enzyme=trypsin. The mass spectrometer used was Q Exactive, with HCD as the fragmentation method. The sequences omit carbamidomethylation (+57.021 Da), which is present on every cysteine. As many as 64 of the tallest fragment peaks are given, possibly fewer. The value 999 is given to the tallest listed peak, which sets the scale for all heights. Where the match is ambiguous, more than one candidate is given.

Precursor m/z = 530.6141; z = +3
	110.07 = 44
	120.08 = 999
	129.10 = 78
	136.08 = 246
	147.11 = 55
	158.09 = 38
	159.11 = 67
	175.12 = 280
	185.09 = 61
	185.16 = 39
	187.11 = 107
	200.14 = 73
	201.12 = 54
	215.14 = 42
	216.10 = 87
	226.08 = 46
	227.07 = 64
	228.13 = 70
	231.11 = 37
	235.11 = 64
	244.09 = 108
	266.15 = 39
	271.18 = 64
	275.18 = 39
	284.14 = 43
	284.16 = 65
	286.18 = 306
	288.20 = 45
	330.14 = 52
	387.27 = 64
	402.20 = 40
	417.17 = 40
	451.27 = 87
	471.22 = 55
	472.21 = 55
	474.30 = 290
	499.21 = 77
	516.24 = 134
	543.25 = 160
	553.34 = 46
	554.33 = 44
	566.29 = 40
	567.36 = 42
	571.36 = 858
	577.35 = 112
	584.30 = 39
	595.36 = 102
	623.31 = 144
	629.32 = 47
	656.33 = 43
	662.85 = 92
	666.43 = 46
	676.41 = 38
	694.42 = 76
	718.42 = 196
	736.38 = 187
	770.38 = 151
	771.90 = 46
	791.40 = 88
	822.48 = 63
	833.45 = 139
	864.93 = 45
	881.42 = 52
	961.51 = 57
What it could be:
#1 VSSQNIQDFPSVLR (0.99)
Modifications: none
Precursor error: -0.3 ppm
Explained intensity: 64%
Cleavages seen: 11 of 13
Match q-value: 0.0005
Neutral mass: 1588.820 Da
Interpreted peaks:
- imm(F), 120.08
- y1-NH3, 158.09
- a2, 159.11
- y1, 175.12
- internal-PS, 185.09
- b2, 187.11
- internal-NI-CO, 200.14
- internal-SQ, 216.10
- internal-NI, 228.13
- internal-QD, 244.09
- internal-PSV-H2O, 266.15
- y2-NH3, 271.18
- internal-PSV, 284.16
- y5++, 286.18
- y2, 288.20
- internal-SQN, 330.14
- y3, 387.27
- b4, 402.20
- internal-SSQN, 417.17
- internal-NIQD, 471.22
- y4, 474.30
- b5-NH3, 499.21
- b5, 516.24
- y5-H2O, 553.34
- y5-NH3, 554.33
- y5, 571.36
- b6, 629.32
- y6, 718.42
- y7, 833.45
- y8, 961.51